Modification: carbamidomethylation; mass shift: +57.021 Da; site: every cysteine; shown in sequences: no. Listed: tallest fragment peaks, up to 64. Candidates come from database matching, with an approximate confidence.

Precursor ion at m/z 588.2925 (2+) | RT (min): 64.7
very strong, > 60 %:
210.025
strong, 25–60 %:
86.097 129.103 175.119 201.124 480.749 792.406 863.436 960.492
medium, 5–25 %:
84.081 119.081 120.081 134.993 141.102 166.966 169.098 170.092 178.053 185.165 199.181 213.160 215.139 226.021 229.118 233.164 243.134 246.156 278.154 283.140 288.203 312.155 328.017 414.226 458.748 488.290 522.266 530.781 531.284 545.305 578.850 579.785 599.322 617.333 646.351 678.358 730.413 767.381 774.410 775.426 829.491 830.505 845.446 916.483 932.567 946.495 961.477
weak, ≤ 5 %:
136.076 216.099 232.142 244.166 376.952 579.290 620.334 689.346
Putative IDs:
1. GGTPANFNEIR, 99%
PTMs: none | Theoretical neutral mass: 1174.5731 Da | Intensity explained: 33% | Cleavages seen: 7 of 10 | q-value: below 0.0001 | Observed mass: 1174.570 Da | Residues the ladder does not order: G1-T3, N8-E9
What each peak is: 86.097 immonium L/I; 120.081 immonium F; 175.119 y1+; 216.099 b3+; 283.140 internal-PAN; 288.203 y2+; 480.749 y8++; 522.266 y9-H2O++; 531.284 y4+; 579.290 parent-H2O++; 579.785 parent-NH3++; 678.358 y5+; 792.406 y6+; 863.436 y7+; 960.492 y8+

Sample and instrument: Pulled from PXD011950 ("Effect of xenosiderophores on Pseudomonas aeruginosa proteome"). The sample was prepared from Pseudomonas aeruginosa PAO1. Sample conditions: strain: PAO1; material: cell lysate; medium: iron-starvation medium. Proteins were digested with trypsin. The mass spectrometer used for acquisition was Q Exactive.